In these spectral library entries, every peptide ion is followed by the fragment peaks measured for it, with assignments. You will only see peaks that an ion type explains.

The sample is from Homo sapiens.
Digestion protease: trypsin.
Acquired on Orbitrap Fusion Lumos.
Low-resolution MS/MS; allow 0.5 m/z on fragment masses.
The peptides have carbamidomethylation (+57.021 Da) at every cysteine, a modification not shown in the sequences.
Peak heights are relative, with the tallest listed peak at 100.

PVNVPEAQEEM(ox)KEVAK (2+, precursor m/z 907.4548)
311.3 40 b3
382.3 30 a4
393.2 5 b4-NH3
410.2 35 b4
411.3 7 b4 iso1
446.3 3 y4
479.3 3 a5
507.3 7 b5
508.4 3 b5 iso1
619.3 3 b6-NH3
832.4 3 y7-H2O
835.4 9 b8
850.6 7 y7
851.5 3 y7 iso1
964.5 4 b9
979.6 3 y8
1093.5 4 b10
1107.6 4 y9
1178.6 12 y10
1179.6 3 y10 iso1
1240.5 2 b11
1307.6 3 y11
1340.7 29 a12
1368.5 3 b12
1386.7 11 y12-H2O
1387.7 8 y12-H2O iso1
1404.7 100 y12
1405.7 80 y12 iso1
1497.8 3 b13
1596.7 3 b14
Probability: 0.99